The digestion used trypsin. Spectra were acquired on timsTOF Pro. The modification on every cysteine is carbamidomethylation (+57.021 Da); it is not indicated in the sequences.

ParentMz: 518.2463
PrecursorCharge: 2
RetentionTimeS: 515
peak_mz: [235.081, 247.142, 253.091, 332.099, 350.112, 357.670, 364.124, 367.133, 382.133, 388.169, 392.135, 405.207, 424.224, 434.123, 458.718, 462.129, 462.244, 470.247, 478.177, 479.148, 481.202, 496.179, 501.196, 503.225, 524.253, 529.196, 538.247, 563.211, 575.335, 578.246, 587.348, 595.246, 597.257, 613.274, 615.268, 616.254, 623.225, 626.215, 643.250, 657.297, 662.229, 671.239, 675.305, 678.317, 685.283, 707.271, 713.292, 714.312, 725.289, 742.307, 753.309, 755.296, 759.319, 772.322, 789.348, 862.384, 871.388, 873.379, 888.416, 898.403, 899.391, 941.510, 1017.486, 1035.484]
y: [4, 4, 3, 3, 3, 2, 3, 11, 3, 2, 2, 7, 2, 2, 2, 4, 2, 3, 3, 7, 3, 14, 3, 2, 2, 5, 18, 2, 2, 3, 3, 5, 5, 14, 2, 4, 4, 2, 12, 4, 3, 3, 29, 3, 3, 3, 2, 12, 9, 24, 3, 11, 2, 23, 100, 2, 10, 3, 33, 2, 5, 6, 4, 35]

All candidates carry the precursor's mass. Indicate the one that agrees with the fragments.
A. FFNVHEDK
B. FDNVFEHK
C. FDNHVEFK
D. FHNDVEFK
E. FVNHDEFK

Which one? E, FVNHDEFK.

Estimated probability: 99%
Assignments:
- y4, 538.25
- y5, 675.31
- y6, 789.35
- y7, 888.42
- b2, 247.14
- b5, 613.27
- b6, 742.31
- y3-H2O, 405.21
- y5-H2O, 657.30
- y6-NH3, 772.32
- y7-NH3, 871.39
- b6-NH3, 725.29
- a6, 714.31
- prec, 1035.48
- internal-HD, 253.09
- internal-HDE-H2O, 364.12
- internal-NHD, 367.13
- internal-HDE, 382.13
- internal-NHDE, 496.18